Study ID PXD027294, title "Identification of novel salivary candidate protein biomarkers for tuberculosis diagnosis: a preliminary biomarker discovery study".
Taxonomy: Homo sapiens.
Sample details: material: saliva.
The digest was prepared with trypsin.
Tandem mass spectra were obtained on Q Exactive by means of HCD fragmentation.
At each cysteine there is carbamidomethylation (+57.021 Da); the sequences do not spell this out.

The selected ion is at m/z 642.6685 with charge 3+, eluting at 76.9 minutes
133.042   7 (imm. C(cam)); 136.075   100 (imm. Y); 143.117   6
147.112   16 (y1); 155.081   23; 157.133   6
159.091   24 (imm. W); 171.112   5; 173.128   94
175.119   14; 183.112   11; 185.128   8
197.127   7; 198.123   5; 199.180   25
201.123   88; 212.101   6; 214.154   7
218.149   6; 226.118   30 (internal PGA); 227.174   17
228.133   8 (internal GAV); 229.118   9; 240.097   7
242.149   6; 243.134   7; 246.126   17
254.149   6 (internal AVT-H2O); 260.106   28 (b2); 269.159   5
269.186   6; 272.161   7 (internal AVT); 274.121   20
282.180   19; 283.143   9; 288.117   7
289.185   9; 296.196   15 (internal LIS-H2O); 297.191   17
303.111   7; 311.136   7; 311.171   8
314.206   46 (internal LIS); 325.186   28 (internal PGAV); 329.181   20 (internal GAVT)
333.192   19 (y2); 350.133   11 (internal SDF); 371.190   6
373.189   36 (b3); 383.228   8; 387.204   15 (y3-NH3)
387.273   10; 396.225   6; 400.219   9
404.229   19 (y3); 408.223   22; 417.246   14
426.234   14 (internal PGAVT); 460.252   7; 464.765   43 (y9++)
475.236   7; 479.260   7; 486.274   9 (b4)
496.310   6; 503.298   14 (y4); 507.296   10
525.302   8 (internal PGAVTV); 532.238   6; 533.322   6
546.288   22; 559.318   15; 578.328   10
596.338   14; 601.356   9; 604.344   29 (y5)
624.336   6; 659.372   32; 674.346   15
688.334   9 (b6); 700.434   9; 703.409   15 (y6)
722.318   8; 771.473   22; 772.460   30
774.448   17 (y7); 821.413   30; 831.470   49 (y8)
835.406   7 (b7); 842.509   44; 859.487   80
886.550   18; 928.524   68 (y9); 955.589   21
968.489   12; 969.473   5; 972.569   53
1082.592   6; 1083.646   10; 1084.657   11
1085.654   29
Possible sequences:
- VCLISDFYPGAVTVAWK, probability 0.99
PTMs: only the fixed ones
Explained intensity: 39%
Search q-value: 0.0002
Order not fixed by the main ion series: V1-C2, S5-D6